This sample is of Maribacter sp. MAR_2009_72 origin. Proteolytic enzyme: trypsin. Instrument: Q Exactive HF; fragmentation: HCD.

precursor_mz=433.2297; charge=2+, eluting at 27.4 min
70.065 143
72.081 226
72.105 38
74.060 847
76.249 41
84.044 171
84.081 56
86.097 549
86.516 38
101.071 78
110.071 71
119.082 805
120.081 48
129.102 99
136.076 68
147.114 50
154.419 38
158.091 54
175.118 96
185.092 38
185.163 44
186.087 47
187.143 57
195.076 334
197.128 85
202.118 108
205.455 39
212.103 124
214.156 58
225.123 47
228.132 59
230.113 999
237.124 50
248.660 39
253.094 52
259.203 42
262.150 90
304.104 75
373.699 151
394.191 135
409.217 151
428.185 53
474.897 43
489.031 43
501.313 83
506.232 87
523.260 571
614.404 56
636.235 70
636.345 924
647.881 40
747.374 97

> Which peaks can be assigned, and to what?
175.118 (y1 +R), 262.150 (y2 +S), 409.217 (y3 +F), 523.260 (y4 +N), 636.345 (y5 +I), 230.113 (b2 +TQ), 158.091 (y1-NH3), 506.232 (y4-NH3), 747.374 (y6-NH3), 373.699 (y6-H2O++), 212.103 (b2-H2O), 74.060 (a1), 202.118 (a2), 228.132 (internal-IN), 84.044 (imm(Q-NH3)), 86.097 (imm(L/I)), 101.071 (imm(Q)), 120.081 (imm(F))

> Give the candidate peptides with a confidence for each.
TQINFSR
Confidence: high, 99%
Alternative assignments: none close

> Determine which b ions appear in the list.
b2.

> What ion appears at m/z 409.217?
The peak at m/z 409.217 is assigned to y3, which represents the last 3 residues (FSR), charge 1+.